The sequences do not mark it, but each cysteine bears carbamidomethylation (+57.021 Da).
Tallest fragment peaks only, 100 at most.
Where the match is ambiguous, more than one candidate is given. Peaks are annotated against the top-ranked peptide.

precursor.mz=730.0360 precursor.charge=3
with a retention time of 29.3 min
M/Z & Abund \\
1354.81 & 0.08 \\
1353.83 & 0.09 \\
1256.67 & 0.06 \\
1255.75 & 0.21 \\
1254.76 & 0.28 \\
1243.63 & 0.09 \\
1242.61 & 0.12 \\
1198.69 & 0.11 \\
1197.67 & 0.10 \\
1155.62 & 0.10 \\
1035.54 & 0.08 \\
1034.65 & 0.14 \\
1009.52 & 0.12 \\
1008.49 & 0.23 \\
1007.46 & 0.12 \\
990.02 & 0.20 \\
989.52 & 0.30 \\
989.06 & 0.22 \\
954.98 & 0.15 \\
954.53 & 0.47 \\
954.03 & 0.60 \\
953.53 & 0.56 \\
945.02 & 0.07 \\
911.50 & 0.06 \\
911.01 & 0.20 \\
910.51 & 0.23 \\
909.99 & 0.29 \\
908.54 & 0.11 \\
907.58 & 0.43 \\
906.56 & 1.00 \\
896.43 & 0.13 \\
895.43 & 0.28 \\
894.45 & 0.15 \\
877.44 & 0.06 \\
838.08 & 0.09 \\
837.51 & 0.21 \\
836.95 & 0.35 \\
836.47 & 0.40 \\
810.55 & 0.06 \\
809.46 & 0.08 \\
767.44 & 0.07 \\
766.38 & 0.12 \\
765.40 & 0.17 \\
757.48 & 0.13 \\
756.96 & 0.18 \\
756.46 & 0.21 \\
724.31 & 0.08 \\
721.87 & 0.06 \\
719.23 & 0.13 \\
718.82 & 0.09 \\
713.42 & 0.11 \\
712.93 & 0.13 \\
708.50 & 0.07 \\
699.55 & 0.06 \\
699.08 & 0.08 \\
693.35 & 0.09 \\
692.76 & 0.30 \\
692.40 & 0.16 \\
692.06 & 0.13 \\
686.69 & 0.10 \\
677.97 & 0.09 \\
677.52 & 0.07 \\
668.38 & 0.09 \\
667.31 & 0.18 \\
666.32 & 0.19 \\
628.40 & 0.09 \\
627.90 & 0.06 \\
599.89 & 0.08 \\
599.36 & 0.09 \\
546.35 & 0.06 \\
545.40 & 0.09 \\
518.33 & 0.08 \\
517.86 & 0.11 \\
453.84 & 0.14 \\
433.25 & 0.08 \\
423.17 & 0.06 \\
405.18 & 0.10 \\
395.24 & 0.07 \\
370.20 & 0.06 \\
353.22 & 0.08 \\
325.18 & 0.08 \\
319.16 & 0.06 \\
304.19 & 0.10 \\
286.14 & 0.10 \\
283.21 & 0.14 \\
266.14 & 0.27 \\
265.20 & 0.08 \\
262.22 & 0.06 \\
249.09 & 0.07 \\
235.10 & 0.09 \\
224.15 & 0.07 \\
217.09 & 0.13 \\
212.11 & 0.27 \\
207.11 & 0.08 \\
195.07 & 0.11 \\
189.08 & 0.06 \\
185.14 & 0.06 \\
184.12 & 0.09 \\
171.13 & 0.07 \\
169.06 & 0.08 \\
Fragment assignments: 184.12 -> a2, 195.07 -> b2-NH3, 212.11 -> b2, 262.22 -> y2, 265.20 -> b3-H2O, 266.14 -> b3-NH3, 283.21 -> b3, 353.22 -> b4-NH3, 370.20 -> b4, 453.84 -> y8^2, 517.86 -> y9^2, 545.40 -> y5, 599.36 -> y10^2, 627.90 -> y11^2, 692.40 -> y19^3, 708.50 -> y6, 712.93 -> y13^2, 724.31 -> precursor-H2O^3, 756.46 -> y14^2, 809.46 -> y7, 836.47 -> y15^2, 906.56 -> y8, 909.99 -> y16^2, 953.53 -> y17^2, 989.06 -> y18^2, 1007.46 -> b19^2, 1034.65 -> y9, 1035.54 -> y9 iso1, 1197.67 -> y10, 1254.76 -> y11, 1255.75 -> y11 iso1, 1353.83 -> y12, 1354.81 -> y12 iso1
Candidate peptides:
* NPASFCSAVGYKPTYGLISR - very high, 99%
PTMs: only the fixed ones
Theoretical neutral mass: 2187.0783 Da
Precursor error: +3.6 ppm
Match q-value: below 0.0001
Source protein: Glutamyl-tRNA(Gln) amidotransferase subunit A (gatA, A9A1D0)
Position in protein: 179-198
Organism: Nitrosopumilus maritimus
Neutral mass: 2187.086 Da
Order taken from the database: G16-I18

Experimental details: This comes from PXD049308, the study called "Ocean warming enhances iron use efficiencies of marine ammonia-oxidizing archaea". The sample originates from Nitrosopumilus maritimus SCM1. Mid-exponential cells; proteins extracted by modified bead-beating method, trypsin digested; LC-MS/MS on Dionex nanoLC coupled to Thermo Orbitrap Fusion. The sample: strain: SCM1; material: whole cells; medium: trace metal clean medium with 1 mM ammonia. The sample was digested using trypsin. Acquisition was done on Orbitrap Fusion. The fragment scans are low resolution (about ±0.5 m/z).